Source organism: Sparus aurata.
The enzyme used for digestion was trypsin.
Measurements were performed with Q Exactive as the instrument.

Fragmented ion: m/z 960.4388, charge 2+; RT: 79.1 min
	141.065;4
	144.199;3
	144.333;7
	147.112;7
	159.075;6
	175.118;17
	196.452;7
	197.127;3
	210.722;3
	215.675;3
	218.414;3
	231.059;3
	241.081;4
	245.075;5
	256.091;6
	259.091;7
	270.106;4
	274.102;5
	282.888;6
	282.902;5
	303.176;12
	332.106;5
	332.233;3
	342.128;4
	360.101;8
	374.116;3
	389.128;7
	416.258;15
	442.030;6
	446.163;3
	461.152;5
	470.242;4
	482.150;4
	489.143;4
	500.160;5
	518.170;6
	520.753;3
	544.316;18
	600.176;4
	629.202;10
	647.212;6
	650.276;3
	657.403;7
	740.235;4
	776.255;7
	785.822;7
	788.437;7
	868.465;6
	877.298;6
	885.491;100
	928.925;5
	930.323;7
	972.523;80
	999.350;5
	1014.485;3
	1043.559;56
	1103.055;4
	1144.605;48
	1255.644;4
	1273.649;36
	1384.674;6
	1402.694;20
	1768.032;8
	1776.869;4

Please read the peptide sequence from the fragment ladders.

The precursor appears at m/z 960.4388 with charge 2+; its neutral mass is 1918.863 Da.

y series | from C-terminus | start H2O + H+ (19.018):
y1 175.118: +156.100 = R
y2 303.176: +128.058 = Q
y3 416.258: +113.082 = L/I
y4 544.316: +128.058 = Q
y5 657.403: +113.087 = L/I
y6 788.437: +131.034 = M
y7 885.491: +97.054 = P
y8 972.523: +87.032 = S
y9 1043.559: +71.036 = A
y10 1144.605: +101.046 = T
y11 1273.649: +129.044 = E
y12 1402.694: +129.045 = E
MH+ exceeds the last y ion by 517.18, corresponding to unidentified residues

b series, reading in from the N-terminus, initial value a proton (1.007):
b2 159.075: +158.068 = a gap that fits A + S, or G + T (order open)
b3 274.102: +115.027 = D
b4 389.128: +115.026 = D
b5 518.170: +129.042 = E
b6 647.212: +129.042 = E
b7 776.255: +129.043 = E
b8 877.298: +101.043 = T

So far the sequence reads [158.068 Da]DDEEETASPMLQLQR, with masses in place of the unread parts. I and L are not distinguished.

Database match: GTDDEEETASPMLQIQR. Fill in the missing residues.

158.068 = GT (calculated 158.069)
Total: 1918.858 Da calculated, 1918.863 Da from the precursor.

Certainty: 0.99
Peak labels:
885.491 → y7
972.523 → y8
1043.559 → y9
1144.605 → y10
1273.649 → y11
1402.694 → y12
544.316 → y4
175.118 → y1
416.258 → y3
303.176 → y2
629.202 → b6-18
360.101 → internal DDE
389.128 → b4
259.091 → internal EE
657.403 → y5
930.323 → b9-18
776.255 → b7
788.437 → y6
1384.674 → y12-18
159.075 → b2
647.212 → b6
868.465 → y7-17
877.298 → b8
518.170 → b5
256.091 → b3-18
245.075 → internal DE
332.106 → internal TDD
461.152 → internal TDDE
500.160 → b5-18
274.102 → b3
1255.644 → y11-18
141.065 → b2-18
470.242 → internal PMLQ
489.143 → internal DDEE
241.081 → internal EE-18
231.059 → internal DD
374.116 → internal DEE